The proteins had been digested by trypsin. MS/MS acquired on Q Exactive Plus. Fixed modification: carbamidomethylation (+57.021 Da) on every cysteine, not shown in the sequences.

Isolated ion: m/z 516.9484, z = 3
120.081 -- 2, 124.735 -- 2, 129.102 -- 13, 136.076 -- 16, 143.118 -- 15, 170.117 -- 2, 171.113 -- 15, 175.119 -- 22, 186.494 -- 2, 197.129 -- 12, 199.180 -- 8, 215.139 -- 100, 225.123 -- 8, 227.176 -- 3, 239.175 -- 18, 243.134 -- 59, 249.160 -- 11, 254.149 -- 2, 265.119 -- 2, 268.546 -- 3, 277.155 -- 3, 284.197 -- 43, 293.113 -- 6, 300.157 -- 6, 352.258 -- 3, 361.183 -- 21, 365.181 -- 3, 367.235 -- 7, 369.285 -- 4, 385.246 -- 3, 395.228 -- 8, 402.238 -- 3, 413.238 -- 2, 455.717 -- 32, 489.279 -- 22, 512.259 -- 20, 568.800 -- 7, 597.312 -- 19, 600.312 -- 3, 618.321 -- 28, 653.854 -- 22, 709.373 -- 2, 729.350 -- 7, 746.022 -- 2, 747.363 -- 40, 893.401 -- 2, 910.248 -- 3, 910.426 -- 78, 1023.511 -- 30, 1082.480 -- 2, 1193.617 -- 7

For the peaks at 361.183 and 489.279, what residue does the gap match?
Between the peaks lies a gap of 128.096, matching lysine (K), for which the residue mass is 128.095.

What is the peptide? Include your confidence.
IELGLLYEEKGER - 99%

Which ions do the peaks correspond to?
y1+ at 175.119, y3+ at 361.183, y4+ at 489.279, y5+ at 618.321, y6+ at 747.363, y7+ at 910.426, y7++ at 455.717, y8+ at 1023.511, y8++ at 512.259, y9++ at 568.800, y10+ at 1193.617, y10++ at 597.312, y11++ at 653.854, b2+ at 243.134, b4+ at 413.238, y5-H2O+ at 600.312, y6-H2O+ at 729.350, y6-H2O++ at 365.181, y7-NH3+ at 893.401, y12-H2O++ at 709.373, b2-H2O+ at 225.123, b4-H2O+ at 395.228, a2+ at 215.139, a4+ at 385.246, int(LG-CO) at 143.118, int(LG) at 171.113, int(LL-CO) at 199.180, int(LL) at 227.176, int(LY-CO) at 249.160, int(YE-CO) at 265.119, int(LY) at 277.155, int(LGL) at 284.197, int(YE) at 293.113, int(ELG) at 300.157, immonium Y at 136.076

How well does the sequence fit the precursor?
The theoretical m/z is 516.9471, which gives an error of +2.5 ppm.

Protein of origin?
SET binding factor 1 (Sbf1, M0RAP5), residues 1558 to 1570 (other genes whose proteins hold it: 1).

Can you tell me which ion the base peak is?
The signal at m/z 215.139 is annotated a2+: the first 2 residues (IE), charge 1+, minus CO.

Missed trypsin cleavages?
n = 1; after K10.